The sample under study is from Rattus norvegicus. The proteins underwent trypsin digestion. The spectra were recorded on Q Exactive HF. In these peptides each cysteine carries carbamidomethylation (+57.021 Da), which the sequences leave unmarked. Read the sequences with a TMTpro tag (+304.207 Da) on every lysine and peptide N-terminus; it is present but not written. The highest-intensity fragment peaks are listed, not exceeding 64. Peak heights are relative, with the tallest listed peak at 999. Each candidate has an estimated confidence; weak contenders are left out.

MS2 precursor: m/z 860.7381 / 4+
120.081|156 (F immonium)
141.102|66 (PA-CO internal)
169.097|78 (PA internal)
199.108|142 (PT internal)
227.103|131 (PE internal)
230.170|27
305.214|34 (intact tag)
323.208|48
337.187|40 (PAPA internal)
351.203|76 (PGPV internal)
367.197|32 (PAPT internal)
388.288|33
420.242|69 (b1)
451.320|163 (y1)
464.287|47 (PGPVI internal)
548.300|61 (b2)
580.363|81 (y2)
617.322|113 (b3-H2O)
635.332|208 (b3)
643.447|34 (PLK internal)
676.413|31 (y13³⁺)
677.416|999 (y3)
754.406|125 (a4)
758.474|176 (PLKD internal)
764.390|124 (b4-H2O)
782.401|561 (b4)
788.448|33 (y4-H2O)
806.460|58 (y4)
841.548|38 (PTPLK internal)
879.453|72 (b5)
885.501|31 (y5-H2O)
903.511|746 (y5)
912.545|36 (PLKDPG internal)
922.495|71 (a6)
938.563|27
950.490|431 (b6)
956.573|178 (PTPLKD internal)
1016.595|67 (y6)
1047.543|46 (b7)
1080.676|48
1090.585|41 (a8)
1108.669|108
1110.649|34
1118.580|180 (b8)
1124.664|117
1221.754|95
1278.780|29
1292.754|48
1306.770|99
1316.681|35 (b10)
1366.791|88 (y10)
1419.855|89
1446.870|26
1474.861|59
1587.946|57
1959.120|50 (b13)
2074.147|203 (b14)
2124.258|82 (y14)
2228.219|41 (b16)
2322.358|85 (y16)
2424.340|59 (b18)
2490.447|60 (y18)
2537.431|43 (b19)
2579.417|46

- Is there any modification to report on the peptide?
  No, none.

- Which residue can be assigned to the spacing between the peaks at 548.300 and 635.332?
  The difference is 87.032, which corresponds to serine (S), residue mass 87.032.

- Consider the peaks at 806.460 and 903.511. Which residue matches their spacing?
  Observed 97.051, residue mass 97.053, matched to proline (P).

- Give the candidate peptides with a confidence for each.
  DQSFPAPAPTPLKDPGPVIPEPEK
Certainty: confident, 99%

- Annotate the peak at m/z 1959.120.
  m/z 1959.120 is identified as b13, representing the first 13 residues (DQSFPAPAPTPLK), charge 1+.

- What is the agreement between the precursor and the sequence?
  The m/z calculates to 860.7378, so the error is +0.4 ppm.

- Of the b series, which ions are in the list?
  b1, b2, b3, b4, b5, b6, b7, b8, b10, b13, b14, b16, b18 and b19.